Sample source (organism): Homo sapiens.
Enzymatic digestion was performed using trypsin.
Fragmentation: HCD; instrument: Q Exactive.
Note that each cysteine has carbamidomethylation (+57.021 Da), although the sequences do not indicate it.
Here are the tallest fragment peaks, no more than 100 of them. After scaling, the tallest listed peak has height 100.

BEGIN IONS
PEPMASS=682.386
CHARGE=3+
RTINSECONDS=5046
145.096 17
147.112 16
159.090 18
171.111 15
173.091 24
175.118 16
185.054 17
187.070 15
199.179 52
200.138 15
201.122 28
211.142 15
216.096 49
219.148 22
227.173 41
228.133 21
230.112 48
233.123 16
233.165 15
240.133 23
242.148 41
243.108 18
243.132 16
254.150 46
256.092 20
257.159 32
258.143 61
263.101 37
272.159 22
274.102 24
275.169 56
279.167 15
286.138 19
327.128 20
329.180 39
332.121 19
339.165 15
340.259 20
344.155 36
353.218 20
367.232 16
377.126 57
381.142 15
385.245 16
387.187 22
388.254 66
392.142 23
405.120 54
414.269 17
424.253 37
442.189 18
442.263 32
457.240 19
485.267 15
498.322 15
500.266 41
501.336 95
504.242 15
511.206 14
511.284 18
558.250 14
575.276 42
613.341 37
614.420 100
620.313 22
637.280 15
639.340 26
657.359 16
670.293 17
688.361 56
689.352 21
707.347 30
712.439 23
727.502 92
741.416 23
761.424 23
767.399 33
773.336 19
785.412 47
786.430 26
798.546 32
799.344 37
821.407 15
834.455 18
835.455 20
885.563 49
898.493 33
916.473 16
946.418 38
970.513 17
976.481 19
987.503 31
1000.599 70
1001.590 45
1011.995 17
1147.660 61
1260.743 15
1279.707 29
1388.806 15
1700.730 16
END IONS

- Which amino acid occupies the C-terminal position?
  Lysine [K].

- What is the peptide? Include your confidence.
  ATVGLSQQLFDSALLLLQK
Estimated probability: 90%

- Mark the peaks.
  145.096 -> a2; 147.112 -> y1; 173.091 -> b2; 254.150 -> b3-H2O; 256.092 -> int(DSA-H2O); 257.159 -> y2-H2O; 258.143 -> y2-NH3; 272.159 -> b3; 274.102 -> int(DSA); 275.169 -> y2; 329.180 -> b4; 340.259 -> int(LLL); 344.155 -> int(SQQ); 385.245 -> int(SALL); 387.187 -> int(DSAL); 388.254 -> y3; 414.269 -> a5; 424.253 -> b5-H2O; 442.263 -> b5; 457.240 -> int(LSQQ); 501.336 -> y4; 504.242 -> int(QLFD); 511.284 -> b6-H2O; 614.420 -> y5; 639.340 -> b7-H2O; 657.359 -> b7; 727.502 -> y6; 767.399 -> b8-H2O; 785.412 -> b8; 798.546 -> y7; 885.563 -> y8; 898.493 -> b9; 1000.599 -> y9; 1147.660 -> y10; 1260.743 -> y11; 1388.806 -> y12

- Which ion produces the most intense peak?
  That peak, m/z 614.420, is y5: the last 5 residues (LLLQK), charge 1+.

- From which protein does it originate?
  BPI fold-containing family B member 2 (BPIFB2, Q8N4F0), residues 255 to 273.

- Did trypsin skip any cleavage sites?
  It has none.

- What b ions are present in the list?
  b2, b3, b4, b5, b7, b8 and b9.